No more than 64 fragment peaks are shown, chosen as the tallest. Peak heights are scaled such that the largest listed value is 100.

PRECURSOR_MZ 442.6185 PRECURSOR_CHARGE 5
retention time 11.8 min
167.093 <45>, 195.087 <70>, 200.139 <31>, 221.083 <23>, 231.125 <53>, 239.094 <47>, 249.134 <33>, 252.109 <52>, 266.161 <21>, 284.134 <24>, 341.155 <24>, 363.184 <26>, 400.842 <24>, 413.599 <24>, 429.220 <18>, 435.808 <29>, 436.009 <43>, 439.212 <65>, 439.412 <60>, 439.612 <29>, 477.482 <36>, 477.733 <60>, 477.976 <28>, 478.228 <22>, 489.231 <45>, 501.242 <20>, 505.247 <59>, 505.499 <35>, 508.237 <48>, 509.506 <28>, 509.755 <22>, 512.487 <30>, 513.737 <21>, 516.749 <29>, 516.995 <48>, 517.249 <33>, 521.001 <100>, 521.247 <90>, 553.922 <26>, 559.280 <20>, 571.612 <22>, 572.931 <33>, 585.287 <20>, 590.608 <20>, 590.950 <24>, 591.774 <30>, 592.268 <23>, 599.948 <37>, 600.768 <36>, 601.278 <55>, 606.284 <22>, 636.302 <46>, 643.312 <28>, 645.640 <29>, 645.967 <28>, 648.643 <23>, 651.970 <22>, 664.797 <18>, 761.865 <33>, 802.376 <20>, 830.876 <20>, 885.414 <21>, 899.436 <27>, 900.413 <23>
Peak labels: 284.134 [y(2) +HQ] | 341.155 [y(3) +G] | 600.768 [y(10) 2+] | 400.842 [y(10) 3+] | 489.231 [y(12) 3+ +HK] | 761.865 [y(13) 2+ +G] | 508.237 [y(13) 3+] | 553.922 [y(14) 3+ +H] | 572.931 [y(15) 3+ +G] | 648.643 [y(17) 3+ +NL] | 266.161 [b(2) +KH] | 249.134 [b(2)-NH3] | 363.184 [b(3)-NH3] | 439.212 [precursor-NH3 5+] | 252.109 [GHG internal] | 439.412 [precursor-NH3 5+ 13C] | 439.612 [precursor-NH3 5+ 13C2]
Assignment: KHNLGHGHKHERDQGHGHQ [confident]
Modified residues: none
Elemental formula: C91H137N39O27
Calculated monoisotopic mass: 2208.0546 Da
Error: +0.7 ppm
Bond coverage: 8 of 18
Residues the ladder does not order: K1-H2, N3-L4, H8-K9, H10-H16, H18-Q19

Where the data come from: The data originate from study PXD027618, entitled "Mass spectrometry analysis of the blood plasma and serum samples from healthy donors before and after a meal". The sample was taken from Homo sapiens. Conditions of this sample: material: blood serum; clinical group: healthy; extract: endogenous peptides (below 10 kDa ultrafiltrate, C18 desalted). No enzymatic digestion preceded the measurement of these peptides. The measurements were made on Q Exactive HF.